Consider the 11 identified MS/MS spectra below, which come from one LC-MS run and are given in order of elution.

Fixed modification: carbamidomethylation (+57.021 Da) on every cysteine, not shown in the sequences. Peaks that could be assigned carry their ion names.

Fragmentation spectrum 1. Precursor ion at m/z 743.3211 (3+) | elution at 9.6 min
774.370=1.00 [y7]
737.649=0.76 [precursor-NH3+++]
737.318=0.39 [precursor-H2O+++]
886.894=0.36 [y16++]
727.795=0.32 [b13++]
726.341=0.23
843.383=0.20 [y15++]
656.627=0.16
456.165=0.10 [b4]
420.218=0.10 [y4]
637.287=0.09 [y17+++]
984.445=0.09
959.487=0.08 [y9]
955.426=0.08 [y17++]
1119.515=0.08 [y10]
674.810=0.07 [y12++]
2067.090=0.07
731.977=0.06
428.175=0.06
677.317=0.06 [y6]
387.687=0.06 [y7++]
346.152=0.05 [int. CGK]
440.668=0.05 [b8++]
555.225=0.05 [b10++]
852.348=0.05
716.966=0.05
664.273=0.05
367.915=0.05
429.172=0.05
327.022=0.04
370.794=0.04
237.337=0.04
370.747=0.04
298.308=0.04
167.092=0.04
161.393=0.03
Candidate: CTGHSAEHTQCGKPQESTGR - strong

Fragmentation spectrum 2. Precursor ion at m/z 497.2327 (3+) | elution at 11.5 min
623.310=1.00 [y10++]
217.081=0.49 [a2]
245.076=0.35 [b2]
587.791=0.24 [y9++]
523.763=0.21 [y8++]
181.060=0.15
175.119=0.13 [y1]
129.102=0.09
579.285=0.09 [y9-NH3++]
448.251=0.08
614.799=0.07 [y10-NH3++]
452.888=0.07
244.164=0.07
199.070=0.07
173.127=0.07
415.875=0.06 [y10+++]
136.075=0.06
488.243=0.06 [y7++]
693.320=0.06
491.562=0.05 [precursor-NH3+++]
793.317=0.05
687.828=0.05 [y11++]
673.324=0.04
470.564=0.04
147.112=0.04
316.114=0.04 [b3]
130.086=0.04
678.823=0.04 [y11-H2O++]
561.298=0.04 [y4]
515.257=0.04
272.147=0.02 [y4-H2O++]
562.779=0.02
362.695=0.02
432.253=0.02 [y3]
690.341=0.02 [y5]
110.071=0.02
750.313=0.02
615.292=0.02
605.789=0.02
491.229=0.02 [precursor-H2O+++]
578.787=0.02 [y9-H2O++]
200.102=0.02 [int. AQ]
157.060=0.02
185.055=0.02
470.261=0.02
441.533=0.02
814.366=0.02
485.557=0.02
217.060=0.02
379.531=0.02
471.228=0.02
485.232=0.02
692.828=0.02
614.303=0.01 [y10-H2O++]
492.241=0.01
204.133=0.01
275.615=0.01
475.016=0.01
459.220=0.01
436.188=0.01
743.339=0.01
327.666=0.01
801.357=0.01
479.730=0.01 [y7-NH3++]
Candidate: DEAQAREEEKER - very strong

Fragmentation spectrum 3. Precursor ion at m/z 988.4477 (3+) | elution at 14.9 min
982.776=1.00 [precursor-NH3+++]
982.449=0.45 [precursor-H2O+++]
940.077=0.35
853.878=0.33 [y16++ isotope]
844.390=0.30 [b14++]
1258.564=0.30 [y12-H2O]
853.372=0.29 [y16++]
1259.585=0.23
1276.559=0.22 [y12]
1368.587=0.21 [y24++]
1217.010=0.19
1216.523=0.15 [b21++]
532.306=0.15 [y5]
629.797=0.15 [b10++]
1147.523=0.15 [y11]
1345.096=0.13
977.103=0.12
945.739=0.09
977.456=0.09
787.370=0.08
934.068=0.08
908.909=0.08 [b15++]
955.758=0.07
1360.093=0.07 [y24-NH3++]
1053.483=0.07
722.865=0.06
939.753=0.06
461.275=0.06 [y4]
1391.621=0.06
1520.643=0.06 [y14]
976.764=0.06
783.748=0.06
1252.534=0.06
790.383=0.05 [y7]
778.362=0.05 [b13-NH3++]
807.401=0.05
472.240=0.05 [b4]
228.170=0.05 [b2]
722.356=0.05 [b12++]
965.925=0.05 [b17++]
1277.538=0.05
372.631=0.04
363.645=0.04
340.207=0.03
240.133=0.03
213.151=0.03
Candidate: VKEDEKEREDGKEDEGGNEEEAGKEK - strong

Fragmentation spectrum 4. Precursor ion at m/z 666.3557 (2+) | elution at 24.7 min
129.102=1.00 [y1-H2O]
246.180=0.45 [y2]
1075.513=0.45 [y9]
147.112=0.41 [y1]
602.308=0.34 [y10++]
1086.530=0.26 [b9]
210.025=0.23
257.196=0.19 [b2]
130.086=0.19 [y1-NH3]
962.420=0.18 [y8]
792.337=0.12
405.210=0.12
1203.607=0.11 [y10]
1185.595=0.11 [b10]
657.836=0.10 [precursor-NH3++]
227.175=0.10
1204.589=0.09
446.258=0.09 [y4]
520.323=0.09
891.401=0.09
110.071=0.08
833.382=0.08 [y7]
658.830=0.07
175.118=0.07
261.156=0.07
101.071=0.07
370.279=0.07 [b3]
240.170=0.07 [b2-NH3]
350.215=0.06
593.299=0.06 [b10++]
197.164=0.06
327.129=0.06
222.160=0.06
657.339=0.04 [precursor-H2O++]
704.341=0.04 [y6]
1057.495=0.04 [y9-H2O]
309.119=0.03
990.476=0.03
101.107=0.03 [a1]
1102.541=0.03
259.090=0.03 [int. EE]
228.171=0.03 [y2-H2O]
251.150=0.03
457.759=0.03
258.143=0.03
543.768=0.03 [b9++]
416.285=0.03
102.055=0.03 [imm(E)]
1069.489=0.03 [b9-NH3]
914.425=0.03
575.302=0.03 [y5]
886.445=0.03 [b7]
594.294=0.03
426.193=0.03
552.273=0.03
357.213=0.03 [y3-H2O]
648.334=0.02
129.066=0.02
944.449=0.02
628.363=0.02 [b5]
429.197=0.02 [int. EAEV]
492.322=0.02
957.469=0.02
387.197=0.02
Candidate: KKLEEEEAEVK - very strong

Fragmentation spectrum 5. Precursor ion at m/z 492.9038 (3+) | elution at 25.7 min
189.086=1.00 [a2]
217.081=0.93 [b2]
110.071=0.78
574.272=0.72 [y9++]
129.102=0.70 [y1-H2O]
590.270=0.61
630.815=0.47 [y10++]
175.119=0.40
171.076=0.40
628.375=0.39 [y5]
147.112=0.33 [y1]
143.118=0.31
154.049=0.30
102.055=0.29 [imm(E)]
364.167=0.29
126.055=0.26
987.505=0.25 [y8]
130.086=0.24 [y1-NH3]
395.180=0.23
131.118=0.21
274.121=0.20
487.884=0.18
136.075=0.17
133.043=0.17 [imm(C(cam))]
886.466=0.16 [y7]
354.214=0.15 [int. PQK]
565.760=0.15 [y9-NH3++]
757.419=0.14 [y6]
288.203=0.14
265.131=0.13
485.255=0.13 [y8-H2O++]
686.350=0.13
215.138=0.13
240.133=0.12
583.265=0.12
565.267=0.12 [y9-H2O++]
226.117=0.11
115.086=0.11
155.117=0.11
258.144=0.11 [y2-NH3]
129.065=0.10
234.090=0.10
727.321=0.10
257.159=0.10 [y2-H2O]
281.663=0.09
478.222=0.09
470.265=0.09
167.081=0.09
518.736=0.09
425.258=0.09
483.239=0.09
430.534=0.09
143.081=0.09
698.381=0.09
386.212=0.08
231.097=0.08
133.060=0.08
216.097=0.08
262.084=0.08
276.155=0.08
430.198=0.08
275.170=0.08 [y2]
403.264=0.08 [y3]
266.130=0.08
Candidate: SEICTEEPQKQK - very strong

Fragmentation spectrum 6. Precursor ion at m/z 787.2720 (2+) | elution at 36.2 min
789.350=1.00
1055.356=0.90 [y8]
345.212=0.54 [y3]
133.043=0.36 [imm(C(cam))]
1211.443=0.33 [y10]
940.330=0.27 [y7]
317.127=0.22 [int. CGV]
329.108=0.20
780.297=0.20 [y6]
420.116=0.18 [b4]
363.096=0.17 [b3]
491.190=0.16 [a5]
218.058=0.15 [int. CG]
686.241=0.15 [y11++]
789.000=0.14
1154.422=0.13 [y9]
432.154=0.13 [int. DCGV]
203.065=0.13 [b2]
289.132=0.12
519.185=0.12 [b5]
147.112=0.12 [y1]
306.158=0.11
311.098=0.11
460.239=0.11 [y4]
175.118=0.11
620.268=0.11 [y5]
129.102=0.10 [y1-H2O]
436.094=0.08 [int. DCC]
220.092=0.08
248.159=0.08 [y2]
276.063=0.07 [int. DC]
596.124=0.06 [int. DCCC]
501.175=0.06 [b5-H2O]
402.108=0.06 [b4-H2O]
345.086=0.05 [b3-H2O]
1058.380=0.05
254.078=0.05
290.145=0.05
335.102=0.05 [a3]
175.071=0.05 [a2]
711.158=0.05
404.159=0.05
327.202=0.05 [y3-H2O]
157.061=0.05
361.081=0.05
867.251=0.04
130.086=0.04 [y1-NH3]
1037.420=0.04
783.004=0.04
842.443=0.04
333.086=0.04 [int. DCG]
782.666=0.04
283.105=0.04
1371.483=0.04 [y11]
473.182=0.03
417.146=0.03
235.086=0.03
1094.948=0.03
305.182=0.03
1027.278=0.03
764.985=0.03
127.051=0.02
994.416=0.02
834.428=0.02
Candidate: SDCGVDCCCDPTK - very strong

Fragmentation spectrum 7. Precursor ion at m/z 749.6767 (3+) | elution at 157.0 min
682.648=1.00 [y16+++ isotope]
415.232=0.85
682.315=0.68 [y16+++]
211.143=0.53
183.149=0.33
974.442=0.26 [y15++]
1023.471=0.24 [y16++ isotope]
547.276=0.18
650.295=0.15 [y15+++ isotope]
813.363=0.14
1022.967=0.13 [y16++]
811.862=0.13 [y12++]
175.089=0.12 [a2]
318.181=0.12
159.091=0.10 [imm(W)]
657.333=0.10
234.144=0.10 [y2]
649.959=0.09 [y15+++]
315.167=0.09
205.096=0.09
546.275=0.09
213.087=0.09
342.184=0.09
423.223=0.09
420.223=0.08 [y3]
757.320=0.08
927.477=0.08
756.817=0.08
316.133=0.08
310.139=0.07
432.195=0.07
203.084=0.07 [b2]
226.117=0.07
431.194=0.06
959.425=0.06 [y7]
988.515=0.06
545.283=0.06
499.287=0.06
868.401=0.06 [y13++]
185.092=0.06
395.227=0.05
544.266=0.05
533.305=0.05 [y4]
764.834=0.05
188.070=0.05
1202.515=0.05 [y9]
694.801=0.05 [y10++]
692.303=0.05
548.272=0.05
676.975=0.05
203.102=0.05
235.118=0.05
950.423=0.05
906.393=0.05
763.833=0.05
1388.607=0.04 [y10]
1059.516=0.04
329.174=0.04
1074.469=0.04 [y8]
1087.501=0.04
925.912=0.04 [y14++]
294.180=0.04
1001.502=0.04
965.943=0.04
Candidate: MAPPDLPHWQDCHELWSK - very strong

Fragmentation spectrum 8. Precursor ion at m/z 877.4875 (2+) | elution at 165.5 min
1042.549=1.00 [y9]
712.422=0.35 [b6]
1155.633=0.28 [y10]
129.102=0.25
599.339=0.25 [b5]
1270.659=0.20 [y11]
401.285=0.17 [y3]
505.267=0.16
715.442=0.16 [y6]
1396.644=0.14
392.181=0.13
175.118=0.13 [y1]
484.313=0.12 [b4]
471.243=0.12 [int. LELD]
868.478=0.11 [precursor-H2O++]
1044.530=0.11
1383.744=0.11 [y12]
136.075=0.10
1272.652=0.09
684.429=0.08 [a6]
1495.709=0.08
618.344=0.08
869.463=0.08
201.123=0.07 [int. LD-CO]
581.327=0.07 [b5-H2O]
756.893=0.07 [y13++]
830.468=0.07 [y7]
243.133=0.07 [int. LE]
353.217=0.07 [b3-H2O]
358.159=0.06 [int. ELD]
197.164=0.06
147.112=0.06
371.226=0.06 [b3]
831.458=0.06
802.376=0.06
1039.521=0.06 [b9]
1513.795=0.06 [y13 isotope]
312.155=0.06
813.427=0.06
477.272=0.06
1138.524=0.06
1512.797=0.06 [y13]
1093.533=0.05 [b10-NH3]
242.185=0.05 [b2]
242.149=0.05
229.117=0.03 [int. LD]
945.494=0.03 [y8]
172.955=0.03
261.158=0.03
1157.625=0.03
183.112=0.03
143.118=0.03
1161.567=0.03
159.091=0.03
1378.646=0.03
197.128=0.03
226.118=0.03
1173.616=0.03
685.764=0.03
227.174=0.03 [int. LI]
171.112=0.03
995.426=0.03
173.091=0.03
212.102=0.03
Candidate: KLELDIPDDAKDLIR - very strong

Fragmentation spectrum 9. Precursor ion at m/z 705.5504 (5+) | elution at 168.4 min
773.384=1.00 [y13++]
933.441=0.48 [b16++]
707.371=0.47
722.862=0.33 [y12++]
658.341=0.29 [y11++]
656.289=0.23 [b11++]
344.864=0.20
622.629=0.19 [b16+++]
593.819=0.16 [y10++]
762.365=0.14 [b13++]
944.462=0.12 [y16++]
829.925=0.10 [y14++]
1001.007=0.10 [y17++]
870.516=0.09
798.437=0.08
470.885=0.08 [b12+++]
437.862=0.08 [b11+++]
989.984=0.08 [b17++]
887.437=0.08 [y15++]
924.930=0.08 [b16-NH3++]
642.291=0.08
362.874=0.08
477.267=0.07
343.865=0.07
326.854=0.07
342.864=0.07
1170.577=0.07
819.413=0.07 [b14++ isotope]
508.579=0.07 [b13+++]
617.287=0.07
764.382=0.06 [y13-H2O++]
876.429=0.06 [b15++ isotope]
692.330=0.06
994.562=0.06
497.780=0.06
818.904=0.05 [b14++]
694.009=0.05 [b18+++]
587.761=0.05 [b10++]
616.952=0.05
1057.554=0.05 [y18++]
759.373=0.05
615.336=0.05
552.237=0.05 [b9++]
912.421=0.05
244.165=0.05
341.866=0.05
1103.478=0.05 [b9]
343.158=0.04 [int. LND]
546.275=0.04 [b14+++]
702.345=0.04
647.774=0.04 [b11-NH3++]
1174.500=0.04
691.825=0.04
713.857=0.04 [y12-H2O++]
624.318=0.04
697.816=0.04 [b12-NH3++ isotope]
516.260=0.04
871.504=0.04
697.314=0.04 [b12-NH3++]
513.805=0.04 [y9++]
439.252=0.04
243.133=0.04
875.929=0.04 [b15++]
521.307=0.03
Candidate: KGEREEMQDAHVILNDITEECRPPSSLITR - strong

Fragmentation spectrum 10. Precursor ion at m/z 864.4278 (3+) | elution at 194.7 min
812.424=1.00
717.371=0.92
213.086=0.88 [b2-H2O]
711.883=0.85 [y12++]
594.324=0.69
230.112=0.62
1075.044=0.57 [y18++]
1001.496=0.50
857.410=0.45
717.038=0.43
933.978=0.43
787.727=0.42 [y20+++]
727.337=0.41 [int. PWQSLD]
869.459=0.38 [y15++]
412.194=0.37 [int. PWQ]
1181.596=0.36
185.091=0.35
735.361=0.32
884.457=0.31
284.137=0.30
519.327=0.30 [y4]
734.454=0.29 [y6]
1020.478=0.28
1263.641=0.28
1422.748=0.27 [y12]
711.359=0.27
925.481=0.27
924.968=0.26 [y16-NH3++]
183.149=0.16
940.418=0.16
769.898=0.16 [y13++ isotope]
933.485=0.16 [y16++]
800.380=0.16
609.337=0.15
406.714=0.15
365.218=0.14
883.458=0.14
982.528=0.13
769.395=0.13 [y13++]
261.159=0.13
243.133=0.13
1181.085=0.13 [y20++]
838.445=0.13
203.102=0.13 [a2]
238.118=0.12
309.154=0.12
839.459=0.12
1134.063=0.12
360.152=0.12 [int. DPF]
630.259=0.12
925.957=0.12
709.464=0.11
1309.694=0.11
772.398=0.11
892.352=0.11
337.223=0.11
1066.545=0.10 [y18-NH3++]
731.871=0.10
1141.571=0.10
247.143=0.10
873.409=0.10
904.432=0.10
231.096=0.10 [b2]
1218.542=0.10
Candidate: ETPDPWQSLDPFDSLESKPFKK - strong

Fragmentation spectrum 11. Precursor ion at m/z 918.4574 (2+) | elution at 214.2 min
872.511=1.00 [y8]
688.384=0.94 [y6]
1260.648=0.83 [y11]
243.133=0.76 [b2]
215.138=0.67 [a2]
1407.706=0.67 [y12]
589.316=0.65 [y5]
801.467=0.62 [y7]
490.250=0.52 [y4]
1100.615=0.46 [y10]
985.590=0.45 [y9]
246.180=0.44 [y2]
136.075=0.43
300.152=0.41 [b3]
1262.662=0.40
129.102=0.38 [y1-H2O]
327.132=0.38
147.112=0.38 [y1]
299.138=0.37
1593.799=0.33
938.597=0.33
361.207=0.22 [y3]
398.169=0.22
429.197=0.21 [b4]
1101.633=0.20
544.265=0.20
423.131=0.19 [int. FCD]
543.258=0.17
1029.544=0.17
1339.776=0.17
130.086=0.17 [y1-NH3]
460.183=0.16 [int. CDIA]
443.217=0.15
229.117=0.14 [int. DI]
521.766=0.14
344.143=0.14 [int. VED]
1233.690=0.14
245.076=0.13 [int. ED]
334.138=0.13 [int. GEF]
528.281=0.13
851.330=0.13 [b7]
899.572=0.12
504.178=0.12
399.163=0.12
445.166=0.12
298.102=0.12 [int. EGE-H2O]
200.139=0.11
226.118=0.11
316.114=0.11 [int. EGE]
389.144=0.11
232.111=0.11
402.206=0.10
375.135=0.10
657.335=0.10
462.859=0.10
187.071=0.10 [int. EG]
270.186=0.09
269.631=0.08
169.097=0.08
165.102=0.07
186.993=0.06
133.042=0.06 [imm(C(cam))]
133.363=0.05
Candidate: LEGEFCDIAIVVEDVK - very strong

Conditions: The sample material stems from Homo sapiens. Conditions of this sample: strain: K562; treatment: none (nuclear proteome); extract: nuclear extract, FASP digest; method: label-free, UPS2 spike-in. Proteins were subjected to digestion with trypsin. Fragmentation by HCD.